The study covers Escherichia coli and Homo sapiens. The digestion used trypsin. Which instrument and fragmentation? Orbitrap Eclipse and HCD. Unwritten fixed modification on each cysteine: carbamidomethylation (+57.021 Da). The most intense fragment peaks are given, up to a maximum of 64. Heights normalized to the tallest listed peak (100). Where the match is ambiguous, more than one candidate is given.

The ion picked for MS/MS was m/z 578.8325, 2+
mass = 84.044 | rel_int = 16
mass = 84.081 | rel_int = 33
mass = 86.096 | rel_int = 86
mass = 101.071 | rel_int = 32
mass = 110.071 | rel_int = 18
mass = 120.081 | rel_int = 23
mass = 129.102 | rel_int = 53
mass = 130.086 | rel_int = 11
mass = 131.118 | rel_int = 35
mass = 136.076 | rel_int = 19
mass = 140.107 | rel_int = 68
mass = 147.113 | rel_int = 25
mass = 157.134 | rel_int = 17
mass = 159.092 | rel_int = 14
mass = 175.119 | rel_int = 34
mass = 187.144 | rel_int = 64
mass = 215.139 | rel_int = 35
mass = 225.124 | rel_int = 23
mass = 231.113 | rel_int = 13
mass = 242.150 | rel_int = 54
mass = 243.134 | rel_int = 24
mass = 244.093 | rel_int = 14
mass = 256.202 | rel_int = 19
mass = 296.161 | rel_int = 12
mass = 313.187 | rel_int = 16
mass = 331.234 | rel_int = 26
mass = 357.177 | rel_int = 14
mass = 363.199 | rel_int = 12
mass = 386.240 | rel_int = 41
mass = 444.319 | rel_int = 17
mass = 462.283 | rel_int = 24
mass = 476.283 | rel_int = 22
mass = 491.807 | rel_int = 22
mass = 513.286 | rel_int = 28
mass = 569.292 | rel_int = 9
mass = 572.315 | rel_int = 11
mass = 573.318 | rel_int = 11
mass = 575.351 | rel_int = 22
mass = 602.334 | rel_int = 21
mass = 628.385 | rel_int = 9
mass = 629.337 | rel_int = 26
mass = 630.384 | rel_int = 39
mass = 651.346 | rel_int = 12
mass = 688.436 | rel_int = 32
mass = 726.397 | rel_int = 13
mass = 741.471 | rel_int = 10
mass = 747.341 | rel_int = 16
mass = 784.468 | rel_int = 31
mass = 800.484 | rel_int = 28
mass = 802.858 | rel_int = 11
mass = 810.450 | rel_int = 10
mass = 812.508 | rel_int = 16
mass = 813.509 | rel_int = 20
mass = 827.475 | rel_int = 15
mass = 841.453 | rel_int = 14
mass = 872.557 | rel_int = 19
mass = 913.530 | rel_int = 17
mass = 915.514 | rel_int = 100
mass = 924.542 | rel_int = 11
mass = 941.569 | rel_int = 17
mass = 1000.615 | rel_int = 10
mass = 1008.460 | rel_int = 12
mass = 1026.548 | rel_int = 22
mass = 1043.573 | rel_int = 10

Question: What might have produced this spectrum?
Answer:
#1 IQDGLGELK[Propionyl]K 90%

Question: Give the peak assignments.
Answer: {"147.113": "y1", "331.234": "y2", "444.319": "y3", "630.384": "y5", "800.484": "y7", "915.514": "y8", "1043.573": "y9", "242.150": "b2", "357.177": "b3", "129.102": "y1-H2O", "130.086": "y1-NH3", "1026.548": "y9-NH3", "513.286": "y9-H2O++", "225.124": "b2-NH3", "84.044": "Imm-E-H2O", "84.081": "Imm-K-NH3", "86.096": "Imm-L/I", "101.071": "Imm-Q"}

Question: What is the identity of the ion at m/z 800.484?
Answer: m/z 800.484 is identified as y7, representing the last 7 residues (GLGELKK), charge 1+.

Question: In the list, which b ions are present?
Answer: b2 and b3.